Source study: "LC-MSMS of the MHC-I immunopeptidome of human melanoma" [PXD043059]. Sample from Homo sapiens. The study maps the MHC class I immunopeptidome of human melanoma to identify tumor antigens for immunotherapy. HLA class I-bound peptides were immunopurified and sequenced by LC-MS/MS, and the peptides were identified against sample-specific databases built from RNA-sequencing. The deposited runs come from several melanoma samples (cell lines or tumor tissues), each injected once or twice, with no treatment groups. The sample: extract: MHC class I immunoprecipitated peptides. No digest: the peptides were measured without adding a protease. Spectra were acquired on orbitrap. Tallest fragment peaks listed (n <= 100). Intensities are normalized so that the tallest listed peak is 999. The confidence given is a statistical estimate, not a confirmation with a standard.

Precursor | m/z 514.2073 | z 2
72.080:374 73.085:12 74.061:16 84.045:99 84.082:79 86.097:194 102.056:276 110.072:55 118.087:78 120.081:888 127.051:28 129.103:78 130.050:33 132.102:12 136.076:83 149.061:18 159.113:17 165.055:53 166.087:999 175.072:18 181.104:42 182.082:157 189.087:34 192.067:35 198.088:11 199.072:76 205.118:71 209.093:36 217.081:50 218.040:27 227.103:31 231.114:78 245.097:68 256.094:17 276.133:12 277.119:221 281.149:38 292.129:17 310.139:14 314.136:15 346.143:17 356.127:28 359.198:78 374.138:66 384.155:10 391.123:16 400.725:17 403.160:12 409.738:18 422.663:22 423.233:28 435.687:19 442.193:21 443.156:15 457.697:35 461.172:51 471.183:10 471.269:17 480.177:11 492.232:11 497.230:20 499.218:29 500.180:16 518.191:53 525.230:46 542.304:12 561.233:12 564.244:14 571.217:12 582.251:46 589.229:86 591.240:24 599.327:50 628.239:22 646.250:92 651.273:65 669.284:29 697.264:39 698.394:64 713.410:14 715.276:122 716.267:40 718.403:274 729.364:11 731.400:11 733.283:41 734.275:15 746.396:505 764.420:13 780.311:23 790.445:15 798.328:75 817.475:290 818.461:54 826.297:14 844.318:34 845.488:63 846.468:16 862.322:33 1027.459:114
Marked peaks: 166.09 -> y1 +F, 245.10 -> b2 +M[+15.9949]P, 374.14 -> b3 +E, 461.17 -> b4 +S, 518.19 -> b5 +G, 589.23 -> b6 +A, 646.25 -> b7 +G, 733.28 -> b8 +S, 862.32 -> b9 +E, 277.12 -> y2-H2O, 310.14 -> b3-CH4SO, 356.13 -> b3-H2O, 443.16 -> b4-H2O, 500.18 -> b5-H2O, 525.23 -> b6-CH4SO, 571.22 -> b6-H2O, 582.25 -> b7-CH4SO, 628.24 -> b7-H2O, 669.28 -> b8-CH4SO, 715.28 -> b8-H2O, 798.33 -> b9-CH4SO, 844.32 -> b9-H2O, 346.14 -> a3, 561.23 -> a6, 314.14 -> internal PES, 442.19 -> internal PESGA, 499.22 -> internal PESGAG, 84.05 -> E-H2O immonium, 102.06 -> E immonium, 120.08 -> F immonium
Best candidate: M[+15.9949]PESGAGSEF (99%)
Formula: C42H62N10O18S | Calculated monoisotopic mass: 1026.3964 Da | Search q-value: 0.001 | Measured neutral mass: 1026.400 Da